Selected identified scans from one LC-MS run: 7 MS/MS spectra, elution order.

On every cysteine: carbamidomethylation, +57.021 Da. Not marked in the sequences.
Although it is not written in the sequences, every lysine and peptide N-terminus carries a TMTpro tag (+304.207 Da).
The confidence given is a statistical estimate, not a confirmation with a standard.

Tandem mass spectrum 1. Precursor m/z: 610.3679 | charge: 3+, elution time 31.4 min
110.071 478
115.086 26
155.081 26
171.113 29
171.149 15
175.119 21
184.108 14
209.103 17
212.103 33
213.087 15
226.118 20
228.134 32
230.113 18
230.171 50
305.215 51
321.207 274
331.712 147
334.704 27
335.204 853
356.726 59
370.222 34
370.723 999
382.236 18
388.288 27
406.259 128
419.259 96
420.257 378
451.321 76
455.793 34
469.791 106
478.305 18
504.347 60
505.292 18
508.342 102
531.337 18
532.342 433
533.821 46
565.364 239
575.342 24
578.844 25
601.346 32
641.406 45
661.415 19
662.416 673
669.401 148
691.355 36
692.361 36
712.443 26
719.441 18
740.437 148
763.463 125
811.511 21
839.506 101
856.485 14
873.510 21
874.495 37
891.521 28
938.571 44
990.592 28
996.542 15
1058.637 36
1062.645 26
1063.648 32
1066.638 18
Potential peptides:
1. NLHAVVQTPGGK (0.99)
Calculated monoisotopic mass: 1828.0816 Da
Bond coverage: 11 of 11
Protein: Centrosomal protein of 135 kDa (CEP135, Q66GS9)
Assigned peaks:
110.071,imm. H
155.081,internal PG
171.113,internal AV
209.103,internal HA
212.103,internal PGG
228.134,internal VQ
230.113,internal QT
305.215,intact tag
331.712,y4²⁺
335.204,b3²⁺
370.723,b4²⁺
382.236,y5²⁺
419.259,b1
420.257,b5²⁺
451.321,y1
469.791,b6²⁺
504.347,a2
508.342,y2
532.342,b2
533.821,b7²⁺
565.364,y3
575.342,b8-H2O²⁺
641.406,a3
662.416,y4
669.401,b3
712.443,a4
740.437,b4
763.463,y5
811.511,a5
839.506,b5
873.510,y6-H2O
874.495,y6-NH3
891.521,y6
938.571,b6
990.592,y7
1066.638,b7

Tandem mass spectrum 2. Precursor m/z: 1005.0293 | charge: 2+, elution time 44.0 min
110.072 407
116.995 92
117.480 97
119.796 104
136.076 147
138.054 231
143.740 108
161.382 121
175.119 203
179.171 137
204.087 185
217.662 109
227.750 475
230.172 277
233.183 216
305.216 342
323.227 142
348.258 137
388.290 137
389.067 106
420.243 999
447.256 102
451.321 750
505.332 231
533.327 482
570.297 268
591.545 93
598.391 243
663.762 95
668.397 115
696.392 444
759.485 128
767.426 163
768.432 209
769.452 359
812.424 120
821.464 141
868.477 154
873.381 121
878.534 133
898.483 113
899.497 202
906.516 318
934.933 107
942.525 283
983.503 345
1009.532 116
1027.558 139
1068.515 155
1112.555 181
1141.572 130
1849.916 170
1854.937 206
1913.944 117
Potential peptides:
1. DIYATDQEGNFK (0.99)
Calculated monoisotopic mass: 2008.0399 Da
Bond coverage: 9 of 11
Protein: Zinc finger protein 654 (ZNF654, Q8IZM8)
Assigned peaks:
136.076,imm. Y
305.216,intact tag
420.243,b1
451.321,y1
505.332,a2
533.327,b2
598.391,y2
668.397,a3
696.392,b3
767.426,b4
769.452,y4
868.477,b5
983.503,b6
1009.532,y6-NH3
1141.572,y7

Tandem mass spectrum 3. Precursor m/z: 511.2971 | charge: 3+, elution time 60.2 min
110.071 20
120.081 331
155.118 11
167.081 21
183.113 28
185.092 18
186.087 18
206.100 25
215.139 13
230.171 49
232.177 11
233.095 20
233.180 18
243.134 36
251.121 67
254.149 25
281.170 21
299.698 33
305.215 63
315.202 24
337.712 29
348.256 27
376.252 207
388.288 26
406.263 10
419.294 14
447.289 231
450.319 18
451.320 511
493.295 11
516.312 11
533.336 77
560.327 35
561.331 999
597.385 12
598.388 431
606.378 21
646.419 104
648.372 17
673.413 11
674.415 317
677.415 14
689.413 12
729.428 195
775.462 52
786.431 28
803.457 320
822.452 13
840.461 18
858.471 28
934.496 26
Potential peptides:
1. AANLEMFK (0.99)
Calculated monoisotopic mass: 1530.8725 Da
Bond coverage: 7 of 7
Protein: Transcriptional repressor p66-beta (GATAD2B, Q8WXI9)
Assigned peaks:
120.081,imm. F
186.087,internal AN
215.139,internal LE-CO
243.134,internal LE
299.698,y2²⁺
305.215,intact tag
348.256,a1
376.252,b1
419.294,a2
447.289,b2
451.320,y1
533.336,a3
561.331,b3
598.388,y2
646.419,a4
674.415,b4
729.428,y3
775.462,a5
786.431,b5-NH3
803.457,b5
840.461,y4-H2O
858.471,y4
934.496,b6

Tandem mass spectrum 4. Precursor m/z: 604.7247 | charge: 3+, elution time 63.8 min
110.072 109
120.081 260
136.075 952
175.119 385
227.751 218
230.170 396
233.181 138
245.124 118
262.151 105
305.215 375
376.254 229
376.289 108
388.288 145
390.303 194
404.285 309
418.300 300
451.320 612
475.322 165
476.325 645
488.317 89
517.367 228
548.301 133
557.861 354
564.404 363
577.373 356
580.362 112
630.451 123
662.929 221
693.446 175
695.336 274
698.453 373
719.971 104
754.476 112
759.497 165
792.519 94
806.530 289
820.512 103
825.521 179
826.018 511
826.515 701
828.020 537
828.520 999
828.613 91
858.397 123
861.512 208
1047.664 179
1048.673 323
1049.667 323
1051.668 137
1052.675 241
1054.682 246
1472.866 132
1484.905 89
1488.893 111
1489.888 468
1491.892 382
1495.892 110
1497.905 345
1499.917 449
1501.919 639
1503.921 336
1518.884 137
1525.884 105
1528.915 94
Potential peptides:
1. ITKYPLLISR (0.99)
Calculated monoisotopic mass: 1811.1530 Da
Bond coverage: 6 of 9
Protein: Rho guanine nucleotide exchange factor 2 (ARHGEF2, Q92974)
Assigned peaks:
136.075,imm. Y
175.119,y1
245.124,y2-NH3
262.151,y2
305.215,intact tag
390.303,a1
418.300,b1
476.325,b3²⁺
488.317,y4
557.861,b4²⁺
662.929,b6²⁺
698.453,y6
861.512,y7

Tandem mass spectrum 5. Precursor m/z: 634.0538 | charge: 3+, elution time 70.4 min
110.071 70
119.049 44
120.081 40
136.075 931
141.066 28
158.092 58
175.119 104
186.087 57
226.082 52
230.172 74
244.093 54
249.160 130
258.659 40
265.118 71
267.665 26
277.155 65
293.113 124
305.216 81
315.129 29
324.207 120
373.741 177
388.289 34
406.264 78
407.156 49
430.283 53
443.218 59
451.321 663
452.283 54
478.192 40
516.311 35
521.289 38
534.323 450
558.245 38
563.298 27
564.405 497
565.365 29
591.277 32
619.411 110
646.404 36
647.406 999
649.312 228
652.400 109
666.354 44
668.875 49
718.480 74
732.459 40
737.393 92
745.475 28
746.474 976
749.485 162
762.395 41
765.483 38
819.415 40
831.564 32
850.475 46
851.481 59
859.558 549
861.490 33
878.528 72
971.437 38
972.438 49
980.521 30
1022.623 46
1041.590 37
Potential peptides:
1. TQLVLYENALK (0.99)
Calculated monoisotopic mass: 1899.1326 Da
Bond coverage: 9 of 10
Protein: FH1/FH2 domain-containing protein 1 (FHOD1, Q9Y613)
Assigned peaks:
136.075,imm. Y
158.092,internal NA-CO
186.087,internal NA
226.082,internal EN-H2O
244.093,internal EN
249.160,internal LY-CO
265.118,internal YE-CO
277.155,internal LY
293.113,internal YE
305.216,intact tag
315.129,internal ENA
406.264,b1
407.156,internal YEN
451.321,y1
478.192,internal YENA
516.311,b2-H2O
534.323,b2
564.405,y2
619.411,a3
647.406,b3
718.480,a4
732.459,y4-NH3
746.474,b4
749.485,y4
831.564,a5
859.558,b5
878.528,y5
1022.623,b6
1041.590,y6

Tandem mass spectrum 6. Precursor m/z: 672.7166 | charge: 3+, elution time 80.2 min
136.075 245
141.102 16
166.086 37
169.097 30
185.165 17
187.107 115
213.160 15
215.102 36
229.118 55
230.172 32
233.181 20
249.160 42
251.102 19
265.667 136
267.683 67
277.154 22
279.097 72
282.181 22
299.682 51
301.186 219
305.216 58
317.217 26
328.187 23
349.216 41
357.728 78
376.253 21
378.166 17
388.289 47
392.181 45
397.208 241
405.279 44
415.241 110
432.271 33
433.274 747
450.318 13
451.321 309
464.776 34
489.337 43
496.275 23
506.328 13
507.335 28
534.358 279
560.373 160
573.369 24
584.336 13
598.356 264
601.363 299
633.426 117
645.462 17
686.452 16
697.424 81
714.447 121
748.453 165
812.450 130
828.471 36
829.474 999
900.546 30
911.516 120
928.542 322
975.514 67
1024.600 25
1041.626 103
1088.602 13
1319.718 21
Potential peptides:
1. QPALDVLYDVM(+15.99)K (0.99)
Calculated monoisotopic mass: 2015.1258 Da
Bond coverage: 11 of 11
Protein: Eukaryotic translation initiation factor 3 subunit A (EIF3A, Q14152)
Assigned peaks:
136.075,imm. Y
141.102,internal PA-CO
169.097,internal PA
185.165,internal VL-CO
187.107,internal DV-CO
213.160,internal VL
215.102,internal DV
229.118,internal LD
249.160,internal LY-CO
251.102,internal YD-CO
267.683,y2-CH4SO²⁺
277.154,internal LY
279.097,internal YD
282.181,internal PAL
299.682,y2²⁺
305.216,intact tag
317.217,y3-CH4SO²⁺
328.187,internal LDV
349.216,y3²⁺
378.166,internal YDV
392.181,internal LYD
397.208,internal PALD
405.279,a1
433.274,b1
451.321,y1
496.275,y10³⁺
534.358,y2-CH4SO
573.369,a3
584.336,b3-NH3
598.356,y2
601.363,b3
633.426,y3-CH4SO
686.452,a4
697.424,y3
714.447,b4
748.453,y4-CH4SO
812.450,y4
829.474,b5
900.546,a6
911.516,b6-NH3
928.542,b6
975.514,y5
1024.600,b7-NH3
1041.626,b7
1088.602,y6
1319.718,b9

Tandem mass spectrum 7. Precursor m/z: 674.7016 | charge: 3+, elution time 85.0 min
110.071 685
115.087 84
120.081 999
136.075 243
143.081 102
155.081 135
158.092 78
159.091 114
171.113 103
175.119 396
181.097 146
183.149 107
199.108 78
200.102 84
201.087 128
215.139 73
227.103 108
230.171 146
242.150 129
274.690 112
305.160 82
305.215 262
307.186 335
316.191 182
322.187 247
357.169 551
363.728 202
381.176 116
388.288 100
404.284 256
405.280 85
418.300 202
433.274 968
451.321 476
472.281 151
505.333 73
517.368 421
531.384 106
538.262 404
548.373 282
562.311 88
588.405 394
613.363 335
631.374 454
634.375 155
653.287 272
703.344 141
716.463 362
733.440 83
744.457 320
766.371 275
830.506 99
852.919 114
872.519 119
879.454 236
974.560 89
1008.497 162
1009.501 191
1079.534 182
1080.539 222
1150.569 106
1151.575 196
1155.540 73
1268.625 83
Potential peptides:
1. QPTLQAAELIDSEFR (0.99)
Calculated monoisotopic mass: 2021.0754 Da
Bond coverage: 12 of 14
Protein: TATA-binding protein-associated factor 172 (BTAF1, O14981)
Assigned peaks:
120.081,imm. F
158.092,y1-NH3
175.119,y1
305.160,y2-NH3
305.215,intact tag
322.187,y2
405.280,a1
433.274,b1
538.262,y4
613.363,b3-H2O
631.374,b3
653.287,y5
716.463,a4
744.457,b4
766.371,y6
872.519,b5
879.454,y7
1008.497,y8
1009.501,y8+i
1079.534,y9
1080.539,y9+i
1150.569,y10

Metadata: The specimen is from Homo sapiens. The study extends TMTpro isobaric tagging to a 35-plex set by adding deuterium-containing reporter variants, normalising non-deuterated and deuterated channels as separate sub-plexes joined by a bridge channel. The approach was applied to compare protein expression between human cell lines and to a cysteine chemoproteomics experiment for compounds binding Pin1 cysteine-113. Recorded for this sample: material: cells. Proteolysis: trypsin. Peptides were fragmented with HCD.